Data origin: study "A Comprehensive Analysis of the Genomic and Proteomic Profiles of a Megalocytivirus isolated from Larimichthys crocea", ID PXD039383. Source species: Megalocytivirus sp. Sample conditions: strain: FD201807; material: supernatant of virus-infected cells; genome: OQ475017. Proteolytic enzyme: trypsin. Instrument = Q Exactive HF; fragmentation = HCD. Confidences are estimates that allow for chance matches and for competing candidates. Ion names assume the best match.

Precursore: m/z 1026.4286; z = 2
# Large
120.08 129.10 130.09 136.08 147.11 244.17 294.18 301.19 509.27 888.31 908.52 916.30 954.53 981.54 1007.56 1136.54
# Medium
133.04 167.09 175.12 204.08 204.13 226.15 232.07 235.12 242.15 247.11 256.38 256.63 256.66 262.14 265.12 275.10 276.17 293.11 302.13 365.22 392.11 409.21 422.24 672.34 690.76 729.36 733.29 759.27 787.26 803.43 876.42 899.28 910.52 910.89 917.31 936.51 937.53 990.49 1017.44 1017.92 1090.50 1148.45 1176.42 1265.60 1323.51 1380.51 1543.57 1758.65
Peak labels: 147.11 [y1 +K], 294.18 [y2 +F], 365.22 [y3 +A], 422.24 [y4 +G], 509.27 [y5 +S], 672.34 [y6 +Y], 729.36 [y7 +G], 876.42 [y8 +F], 1136.54 [y10 +PY], 910.89 [y15²⁺], 232.07 [b2 +C[Carbamidomethyl]A], 392.11 [b3 +C[Carbamidomethyl]], 787.26 [b6 +SNH[Carbamidomethyl]], 916.30 [b7 +E], 1176.42 [b9 +PY], 1380.51 [b11 +FG], 690.76 [b11²⁺], 1543.57 [b12 +Y], 1758.65 [b15 +SGA], 129.10 [y1-H2O], 130.09 [y1-NH3], 276.17 [y2-H2O], 899.28 [b7-NH3], 133.04 [a1], 204.08 [a2], 888.31 [a7], 120.08 [imm F], 136.08 [imm Y]
Best hit: C[Carbamidomethyl]AC[Carbamidomethyl]SNH[Carbamidomethyl]EPYFGYSGAFK (confidence 70%)
Precursor neutral mass: 2050.843 Da